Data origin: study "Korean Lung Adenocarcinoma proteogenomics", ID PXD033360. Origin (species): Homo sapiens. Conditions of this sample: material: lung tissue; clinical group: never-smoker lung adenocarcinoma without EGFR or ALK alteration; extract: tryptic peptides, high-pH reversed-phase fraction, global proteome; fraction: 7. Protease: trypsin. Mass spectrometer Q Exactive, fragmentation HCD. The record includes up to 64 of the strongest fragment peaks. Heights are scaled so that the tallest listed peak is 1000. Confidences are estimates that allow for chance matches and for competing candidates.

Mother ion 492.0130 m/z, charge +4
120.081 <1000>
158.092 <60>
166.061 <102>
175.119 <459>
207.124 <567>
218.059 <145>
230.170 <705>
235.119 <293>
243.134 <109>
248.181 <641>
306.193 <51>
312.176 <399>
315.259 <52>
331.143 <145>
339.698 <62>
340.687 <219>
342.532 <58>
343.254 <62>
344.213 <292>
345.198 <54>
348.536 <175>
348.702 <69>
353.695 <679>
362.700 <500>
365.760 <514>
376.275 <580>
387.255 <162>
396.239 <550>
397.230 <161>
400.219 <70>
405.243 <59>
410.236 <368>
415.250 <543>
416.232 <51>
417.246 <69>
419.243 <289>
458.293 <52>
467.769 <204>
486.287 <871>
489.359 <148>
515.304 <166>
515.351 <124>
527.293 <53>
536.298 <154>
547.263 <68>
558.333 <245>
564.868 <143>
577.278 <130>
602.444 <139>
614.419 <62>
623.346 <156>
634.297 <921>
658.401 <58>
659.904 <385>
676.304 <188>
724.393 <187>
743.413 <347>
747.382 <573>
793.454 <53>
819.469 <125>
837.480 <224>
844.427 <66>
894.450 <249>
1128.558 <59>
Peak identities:
120.081 → Imm-F
634.297 → y5
486.287 → b3
230.170 → tag ion
353.695 → b5-H2O^2
747.382 → y6
207.124 → internal-PH-CO
415.250 → b2
362.700 → b5^2
175.119 → y1
312.176 → b4^2
410.236 → b6-H2O^2
235.119 → internal-PH
344.213 → b1
419.243 → b6^2
894.450 → y7
837.480 → b6
467.769 → b7^2
724.393 → b5
387.255 → a2
623.346 → b4
536.298 → b8^2
218.059 → internal-GC(+57.02)
331.143 → internal-LGC(+57.02)
577.278 → y4
819.469 → b6-H2O
243.134 → internal-LE
400.219 → y3-NH3
417.246 → y3
158.092 → y1-NH3
1128.558 → y9
527.293 → b8-H2O^2
458.293 → a3
Best hit: (+229.16)-NAAHTLPHFLGC(+57.02)LER
Reliability: 99%
PTMs: a TMT 6/10/11-plex tag on the N-terminus and carbamidomethylation on C12
Chemical formula: C84[13C]4H138N25[15N]O23S
Monoisotopic mass: 1964.0253 Da
Matched intensity: 66%
Bonds covered: 13 of 14
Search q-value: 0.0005
Source protein: Procollagen galactosyltransferase 2 (COLGALT2, Q8IYK4)
Residues: 63-77
Taxon: Homo sapiens
Precursor neutral mass: 1964.023 Da